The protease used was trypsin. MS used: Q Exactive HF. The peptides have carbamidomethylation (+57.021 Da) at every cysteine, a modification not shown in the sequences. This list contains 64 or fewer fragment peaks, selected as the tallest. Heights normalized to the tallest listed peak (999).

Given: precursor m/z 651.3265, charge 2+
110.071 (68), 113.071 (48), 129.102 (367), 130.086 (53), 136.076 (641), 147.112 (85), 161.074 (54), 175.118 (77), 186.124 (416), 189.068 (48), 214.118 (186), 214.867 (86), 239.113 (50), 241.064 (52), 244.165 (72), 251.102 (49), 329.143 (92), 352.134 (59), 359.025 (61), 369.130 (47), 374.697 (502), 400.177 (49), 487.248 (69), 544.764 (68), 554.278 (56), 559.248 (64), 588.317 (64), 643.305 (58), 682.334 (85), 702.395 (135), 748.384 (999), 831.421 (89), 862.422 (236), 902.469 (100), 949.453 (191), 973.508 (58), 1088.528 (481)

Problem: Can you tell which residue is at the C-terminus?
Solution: R, arginine.

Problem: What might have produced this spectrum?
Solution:
  NVDAAEAAKQER: firm, 99%

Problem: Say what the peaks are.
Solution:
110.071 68 none
113.071 48 none
129.102 367 none
130.086 53 none
136.076 641 none
147.112 85 none
161.074 54 none
175.118 77 y1
186.124 416 a2
189.068 48 none
214.118 186 b2
214.867 86 none
239.113 50 none
241.064 52 none
244.165 72 none
251.102 49 none
329.143 92 b3
352.134 59 none
359.025 61 none
369.130 47 none
374.697 502 none
400.177 49 b4
487.248 69 y9++
544.764 68 y10++
554.278 56 none
559.248 64 none
588.317 64 none
643.305 58 none
682.334 85 none
702.395 135 y6
748.384 999 none
831.421 89 y7
862.422 236 none
902.469 100 y8
949.453 191 none
973.508 58 y9
1088.528 481 y10
Another precursor seems to contribute: GMYSNPPNHGAR/2 at m/z 650.80, with 189.068: b2; 352.134: b3; 554.278: y5; 748.384: y7; 862.422: y8; 949.453: y9